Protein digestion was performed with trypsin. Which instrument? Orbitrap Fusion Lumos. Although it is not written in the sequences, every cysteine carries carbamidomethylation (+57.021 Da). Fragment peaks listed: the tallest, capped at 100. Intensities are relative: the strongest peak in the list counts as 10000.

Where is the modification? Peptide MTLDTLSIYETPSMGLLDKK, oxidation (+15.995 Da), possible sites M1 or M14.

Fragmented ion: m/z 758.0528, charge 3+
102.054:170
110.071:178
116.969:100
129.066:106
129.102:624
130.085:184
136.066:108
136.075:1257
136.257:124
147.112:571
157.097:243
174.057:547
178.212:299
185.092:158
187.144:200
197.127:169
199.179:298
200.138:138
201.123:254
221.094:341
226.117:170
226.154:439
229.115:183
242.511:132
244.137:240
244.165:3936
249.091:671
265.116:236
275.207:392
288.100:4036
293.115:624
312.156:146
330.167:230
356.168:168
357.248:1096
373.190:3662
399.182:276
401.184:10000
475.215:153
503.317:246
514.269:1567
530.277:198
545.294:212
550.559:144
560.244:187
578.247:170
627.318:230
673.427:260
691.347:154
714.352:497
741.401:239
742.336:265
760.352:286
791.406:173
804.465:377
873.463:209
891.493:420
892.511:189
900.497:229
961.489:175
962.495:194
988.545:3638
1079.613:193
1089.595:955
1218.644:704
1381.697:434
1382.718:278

The modification is placed on M1, which gives M[Oxidation]TLDTLSIYETPSMGLLDKK. For y9 at 988.545, y10 at 1089.595 and y11 at 1218.644, M1 gives a match and placement on M14 gives none.

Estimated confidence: secure
Assignments:
imm. E: 102.05
y1-H2O: 129.10
y1-NH3: 130.09
imm. Y: 136.08
y1: 147.11
b2-CH4SO: 185.09
a2: 221.09
b2: 249.09
y2: 275.21
internal TLD-H2O: 312.16
internal TLD: 330.17
y4: 503.32
y10++: 545.29
b5-H2O: 560.24
b5: 578.25
y6: 673.43
b7-H2O: 760.35
y14++: 791.41
y7: 804.47
y8: 891.49
y9: 988.55
y10: 1089.60
y11: 1218.64
y12: 1381.70